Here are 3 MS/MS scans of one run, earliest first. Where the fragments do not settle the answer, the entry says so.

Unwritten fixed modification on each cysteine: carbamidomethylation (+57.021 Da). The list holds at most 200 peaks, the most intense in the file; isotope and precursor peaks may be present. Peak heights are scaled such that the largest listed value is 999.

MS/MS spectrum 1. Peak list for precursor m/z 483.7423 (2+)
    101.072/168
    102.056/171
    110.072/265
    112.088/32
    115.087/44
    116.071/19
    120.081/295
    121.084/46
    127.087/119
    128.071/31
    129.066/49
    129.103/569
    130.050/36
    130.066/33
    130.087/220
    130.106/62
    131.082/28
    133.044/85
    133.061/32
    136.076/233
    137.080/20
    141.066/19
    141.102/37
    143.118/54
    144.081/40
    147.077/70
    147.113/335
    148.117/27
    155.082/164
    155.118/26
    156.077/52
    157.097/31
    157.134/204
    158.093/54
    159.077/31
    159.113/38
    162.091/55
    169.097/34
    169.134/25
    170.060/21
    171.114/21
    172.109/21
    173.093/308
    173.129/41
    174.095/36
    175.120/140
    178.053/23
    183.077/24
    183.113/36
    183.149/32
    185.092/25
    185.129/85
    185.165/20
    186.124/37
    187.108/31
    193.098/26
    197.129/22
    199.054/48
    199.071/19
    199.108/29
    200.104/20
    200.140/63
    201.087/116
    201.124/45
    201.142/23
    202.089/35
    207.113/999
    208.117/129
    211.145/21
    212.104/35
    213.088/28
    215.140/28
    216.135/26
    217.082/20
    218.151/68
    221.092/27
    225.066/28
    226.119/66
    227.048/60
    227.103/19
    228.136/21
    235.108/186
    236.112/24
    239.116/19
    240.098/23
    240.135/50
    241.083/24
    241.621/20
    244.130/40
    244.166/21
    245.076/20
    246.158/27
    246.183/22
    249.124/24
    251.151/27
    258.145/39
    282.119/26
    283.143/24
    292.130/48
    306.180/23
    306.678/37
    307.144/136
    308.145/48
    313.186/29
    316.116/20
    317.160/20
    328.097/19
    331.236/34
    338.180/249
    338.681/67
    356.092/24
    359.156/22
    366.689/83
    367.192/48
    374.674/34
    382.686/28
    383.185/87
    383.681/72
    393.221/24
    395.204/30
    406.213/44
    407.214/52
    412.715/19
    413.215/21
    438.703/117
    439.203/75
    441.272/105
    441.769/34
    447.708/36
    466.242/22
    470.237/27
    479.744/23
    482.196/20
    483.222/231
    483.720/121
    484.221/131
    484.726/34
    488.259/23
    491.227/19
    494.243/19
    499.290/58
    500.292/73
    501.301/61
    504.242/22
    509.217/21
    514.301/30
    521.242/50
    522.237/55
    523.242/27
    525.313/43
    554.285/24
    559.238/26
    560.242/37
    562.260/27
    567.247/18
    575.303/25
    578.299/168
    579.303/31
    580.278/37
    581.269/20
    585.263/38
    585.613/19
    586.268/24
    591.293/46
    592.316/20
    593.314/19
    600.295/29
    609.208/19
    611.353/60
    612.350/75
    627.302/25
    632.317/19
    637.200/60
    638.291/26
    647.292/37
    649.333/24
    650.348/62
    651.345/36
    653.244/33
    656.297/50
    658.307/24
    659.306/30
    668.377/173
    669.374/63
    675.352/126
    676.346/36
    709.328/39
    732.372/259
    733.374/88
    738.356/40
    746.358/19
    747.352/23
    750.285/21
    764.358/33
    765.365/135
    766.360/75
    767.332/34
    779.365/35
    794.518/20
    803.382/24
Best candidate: SFGPGQM(+15.99)VK (prob. 0.95)
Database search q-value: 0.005
Observed mass: 965.470 Da
Labelled peaks: a2 207.113; y1-H2O 129.103; y1 147.113; imm F 120.081; y7 732.372; y6++ 338.180; y1-NH3 130.087; b2 235.108; y7-CH4SO 668.377; imm Q 101.072; y5 578.299; a2 13C 208.117; y6 675.352; y7 13C 733.374; y7++ 366.689; y6++ 13C 338.681; y6-CH4SO 611.353; y7++ 13C 367.192; b3 292.130; imm F 13C 121.084; internal GPG 212.104; y5 13C 579.303; y5-CH4SO 514.301; y1 13C 148.117; y3 393.221; internal PGQ 283.143; b2 13C 236.112; y6-CH4SO++ 306.180; y2 246.183

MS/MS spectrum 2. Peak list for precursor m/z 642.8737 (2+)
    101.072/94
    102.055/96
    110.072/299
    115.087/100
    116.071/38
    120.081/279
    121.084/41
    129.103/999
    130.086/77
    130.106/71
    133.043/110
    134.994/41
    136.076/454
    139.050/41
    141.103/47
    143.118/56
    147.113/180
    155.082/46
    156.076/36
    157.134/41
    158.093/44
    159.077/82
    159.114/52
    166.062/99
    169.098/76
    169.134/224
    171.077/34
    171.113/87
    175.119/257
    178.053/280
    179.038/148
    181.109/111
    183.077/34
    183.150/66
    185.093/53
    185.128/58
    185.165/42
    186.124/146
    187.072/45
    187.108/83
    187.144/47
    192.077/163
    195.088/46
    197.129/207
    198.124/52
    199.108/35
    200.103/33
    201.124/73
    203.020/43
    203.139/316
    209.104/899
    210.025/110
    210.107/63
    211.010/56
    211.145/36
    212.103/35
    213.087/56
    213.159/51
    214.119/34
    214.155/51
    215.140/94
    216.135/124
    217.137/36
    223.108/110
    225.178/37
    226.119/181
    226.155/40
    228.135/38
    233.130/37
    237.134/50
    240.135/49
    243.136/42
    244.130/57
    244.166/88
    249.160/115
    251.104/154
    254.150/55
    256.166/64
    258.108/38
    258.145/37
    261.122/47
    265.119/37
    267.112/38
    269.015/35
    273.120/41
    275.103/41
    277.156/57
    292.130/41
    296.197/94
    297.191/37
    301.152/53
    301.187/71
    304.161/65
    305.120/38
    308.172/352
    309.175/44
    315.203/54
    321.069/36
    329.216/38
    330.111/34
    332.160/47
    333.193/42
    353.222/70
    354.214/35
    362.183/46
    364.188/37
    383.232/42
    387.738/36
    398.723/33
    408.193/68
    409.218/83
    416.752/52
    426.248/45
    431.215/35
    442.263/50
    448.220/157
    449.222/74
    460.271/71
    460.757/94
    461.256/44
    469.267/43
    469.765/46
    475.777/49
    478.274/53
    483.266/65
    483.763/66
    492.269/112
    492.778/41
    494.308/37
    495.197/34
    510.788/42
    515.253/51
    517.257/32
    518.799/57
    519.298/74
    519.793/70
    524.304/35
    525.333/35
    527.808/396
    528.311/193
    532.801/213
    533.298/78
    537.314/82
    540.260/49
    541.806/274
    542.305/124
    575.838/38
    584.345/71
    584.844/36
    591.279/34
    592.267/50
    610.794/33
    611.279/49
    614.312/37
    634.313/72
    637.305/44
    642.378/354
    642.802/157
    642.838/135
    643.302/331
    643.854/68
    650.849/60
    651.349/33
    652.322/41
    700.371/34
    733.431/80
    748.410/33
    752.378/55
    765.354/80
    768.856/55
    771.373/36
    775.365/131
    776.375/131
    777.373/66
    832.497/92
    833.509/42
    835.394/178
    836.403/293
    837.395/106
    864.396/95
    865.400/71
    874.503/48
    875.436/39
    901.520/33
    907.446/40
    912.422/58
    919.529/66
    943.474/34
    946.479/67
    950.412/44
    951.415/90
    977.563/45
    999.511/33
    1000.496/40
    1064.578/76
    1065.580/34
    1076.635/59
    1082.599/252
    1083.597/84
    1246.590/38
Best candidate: AHVTKPVVSYIA (prob. 0.99)
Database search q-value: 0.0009
Observed mass: 1283.733 Da
Labelled peaks: b2 209.104; imm Y 136.076; b3 308.172; y2 203.139; imm H 110.072; b10++ 541.806; b10 1082.599; b10-H2O++ 532.801; b10++ 13C 542.305; a2 181.109; internal PVV 296.197; b8 832.497; b10 13C 1083.597; b4 409.218; b5 537.314; b7 733.431; b10-H2O++ 13C 533.298; b10-H2O 1064.578; b5-H2O 519.298; b9++ 460.271; b9 919.529; b2 13C 210.107; y10 1076.635; y2-H2O 185.128; b8++ 416.752; y9 977.563; b3 13C 309.175; internal PVVS 383.232; internal VTK 329.216; internal SYI 364.188; b10-H2O 13C 1065.580; b9-H2O 901.520; y7 748.410

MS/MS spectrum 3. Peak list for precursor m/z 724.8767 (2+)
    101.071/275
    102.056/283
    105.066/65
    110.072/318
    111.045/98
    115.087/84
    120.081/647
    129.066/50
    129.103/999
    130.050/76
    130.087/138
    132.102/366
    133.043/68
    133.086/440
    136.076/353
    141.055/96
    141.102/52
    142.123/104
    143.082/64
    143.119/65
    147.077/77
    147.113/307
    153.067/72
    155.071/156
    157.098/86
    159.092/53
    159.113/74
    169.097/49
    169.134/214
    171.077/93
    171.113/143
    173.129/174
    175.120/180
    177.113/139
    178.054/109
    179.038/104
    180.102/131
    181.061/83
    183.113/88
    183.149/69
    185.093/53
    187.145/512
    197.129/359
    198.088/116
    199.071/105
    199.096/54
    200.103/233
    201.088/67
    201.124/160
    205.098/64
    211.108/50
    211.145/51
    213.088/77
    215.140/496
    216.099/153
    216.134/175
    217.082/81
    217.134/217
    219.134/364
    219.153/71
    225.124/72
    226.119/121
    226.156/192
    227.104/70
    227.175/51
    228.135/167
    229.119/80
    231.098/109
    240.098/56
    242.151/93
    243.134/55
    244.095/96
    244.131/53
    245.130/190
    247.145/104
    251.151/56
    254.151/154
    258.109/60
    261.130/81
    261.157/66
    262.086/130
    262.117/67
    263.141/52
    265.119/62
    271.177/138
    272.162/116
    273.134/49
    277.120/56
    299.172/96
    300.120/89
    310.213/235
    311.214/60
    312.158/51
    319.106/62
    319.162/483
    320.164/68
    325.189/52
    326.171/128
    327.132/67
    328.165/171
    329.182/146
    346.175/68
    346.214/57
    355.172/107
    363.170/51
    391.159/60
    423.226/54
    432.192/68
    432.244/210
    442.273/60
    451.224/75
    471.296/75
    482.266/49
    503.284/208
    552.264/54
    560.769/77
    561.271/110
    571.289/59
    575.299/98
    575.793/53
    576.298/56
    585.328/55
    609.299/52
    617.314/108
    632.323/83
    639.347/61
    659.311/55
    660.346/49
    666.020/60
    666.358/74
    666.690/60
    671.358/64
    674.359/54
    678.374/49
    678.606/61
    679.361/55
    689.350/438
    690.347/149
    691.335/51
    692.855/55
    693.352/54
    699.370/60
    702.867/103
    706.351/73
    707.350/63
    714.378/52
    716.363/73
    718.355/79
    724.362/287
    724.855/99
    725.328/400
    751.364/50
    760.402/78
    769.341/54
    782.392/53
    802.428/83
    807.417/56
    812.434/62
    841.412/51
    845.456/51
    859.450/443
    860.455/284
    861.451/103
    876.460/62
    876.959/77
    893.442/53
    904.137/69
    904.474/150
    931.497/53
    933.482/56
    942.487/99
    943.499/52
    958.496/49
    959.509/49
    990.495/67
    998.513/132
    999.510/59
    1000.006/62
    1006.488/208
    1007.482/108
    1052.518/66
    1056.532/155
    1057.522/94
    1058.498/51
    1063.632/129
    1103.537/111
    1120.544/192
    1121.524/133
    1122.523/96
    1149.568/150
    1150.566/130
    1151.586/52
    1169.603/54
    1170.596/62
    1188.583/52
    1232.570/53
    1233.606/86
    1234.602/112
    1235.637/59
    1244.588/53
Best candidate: ITLNM(+15.99)GLGEAIGDK via the M+1 peak (prob. 0.45); alternatively ITLN(+0.98)M(+15.99)GLGEAIGDK (prob. 0.45)
Observed mass: 1447.739 Da (M+1 peak)
Labelled peaks (top candidate): y1-H2O 129.103; a2 187.145; b2 215.140; y3 319.162; y9 859.450; y7 689.350; b2-H2O 197.129; y1 147.113; y9 13C 860.455; imm E 102.056; b3-H2O 310.213; y4 432.244; y10 1006.488; y5 503.284; y11 1120.544; internal GLG 228.135; y11-CH4SO 1056.532; y7 13C 690.347; internal TLN 329.182; y1-NH3 130.087; b10-H2O 998.513; y12 13C 1234.602; y11++ 13C 561.271; y12++ 617.314; y9 13C2 861.451; y10-CH4SO 942.487; internal AIG 242.151; y12 1233.606; y6 632.323; y8 802.428; y11++ 560.769; internal LNM(+15.99)G 432.192; y3 13C 320.164; b12-NH3 13C 1170.596; internal NM(+15.99)G 319.106; b4 442.273; b3-H2O 13C 311.214; internal GEA 258.109; b5-H2O 571.289; b10-H2O 13C 999.510; internal GEA-H2O 240.098; y13-NH3++ 659.311; b12-NH3 1169.603; y11-NH3++ 552.264; y2-H2O 244.131

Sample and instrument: Digestion enzyme: trypsin. Acquired on Q Exactive with HCD.